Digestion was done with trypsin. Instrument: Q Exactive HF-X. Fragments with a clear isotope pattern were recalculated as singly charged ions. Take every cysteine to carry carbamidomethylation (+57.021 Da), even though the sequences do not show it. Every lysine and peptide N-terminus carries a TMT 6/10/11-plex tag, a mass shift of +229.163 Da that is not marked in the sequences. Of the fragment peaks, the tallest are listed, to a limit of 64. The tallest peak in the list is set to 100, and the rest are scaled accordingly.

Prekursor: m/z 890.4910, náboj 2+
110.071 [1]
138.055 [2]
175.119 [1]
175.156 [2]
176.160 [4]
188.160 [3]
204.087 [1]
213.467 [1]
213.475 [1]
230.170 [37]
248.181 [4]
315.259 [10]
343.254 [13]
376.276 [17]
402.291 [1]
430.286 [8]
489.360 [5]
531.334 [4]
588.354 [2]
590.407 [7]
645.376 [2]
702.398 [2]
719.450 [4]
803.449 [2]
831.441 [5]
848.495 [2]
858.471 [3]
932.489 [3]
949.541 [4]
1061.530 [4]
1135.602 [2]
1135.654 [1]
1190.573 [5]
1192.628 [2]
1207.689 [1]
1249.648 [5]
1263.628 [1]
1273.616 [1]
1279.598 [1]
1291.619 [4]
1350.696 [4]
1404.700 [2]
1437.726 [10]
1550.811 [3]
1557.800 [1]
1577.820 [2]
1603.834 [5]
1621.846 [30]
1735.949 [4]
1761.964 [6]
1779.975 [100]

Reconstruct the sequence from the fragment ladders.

The precursor m/z of 890.4910 at charge 2+ translates to a neutral mass of 1778.967 Da.

The y series is read from the C-terminus and starts from water plus a proton (19.018):
y1 376.276: +357.258 = K(+229.16)
y2 489.360: +113.084 = L/I
y3 590.407: +101.047 = T
y4 719.450: +129.043 = E
y5 848.495: +129.045 = E
y6 949.541: +101.046 = T
y? 1135.602: +186.061 = maybe W, or A + D, or E + G; order not shown
y? 1192.628: +57.026 = G
y? 1249.648: +57.020 = G
y? 1350.696: +101.048 = T
y? 1437.726: +87.030 = S
Between the last y ion and the whole peptide (MH+): 342.25 = L/I with the terminal +229.16

b ladder, read from the N-terminal end, beginning with a proton (1.007):
b1 343.254: +342.247 = L/I with the terminal +229.16
b2 430.286: +87.032 = S
b3 531.334: +101.048 = T
b4 588.354: +57.020 = G
b5 645.376: +57.022 = G
b6 702.398: +57.022 = G
b7 831.441: +129.043 = E
b8 932.489: +101.048 = T
b9 1061.530: +129.041 = E
b10 1190.573: +129.043 = E
b11 1291.619: +101.046 = T
b12 1404.700: +113.081 = L/I
MH+ less water exceeds the last b ion by 357.26, corresponding to K(+229.16)

ISTGGGETEETLK, calculated mass 1778.967 Da, is the peptide that was matched. Telling L from I takes more than these masses.

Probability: 99%
Peaks accounted for:
ion	m/z
tag ion	230.170
a(1)	315.259
b(1)	343.254
y(1)	376.276
a(2)	402.291
b(2)	430.286
y(2)	489.360
b(3)	531.334
b(4)	588.354
y(3)	590.407
b(5)	645.376
b(6)	702.398
y(4)	719.450
a(7)	803.449
b(7)	831.441
y(5)	848.495
b(8)	932.489
y(6)	949.541
b(9)	1061.530
y(8)	1135.602
b(10)	1190.573
y(9)	1192.628
y(10)	1249.648
a(11)	1263.628
b(11)-H2O	1273.616
b(11)	1291.619
y(11)	1350.696
b(12)	1404.700
y(12)	1437.726
precursor	1779.975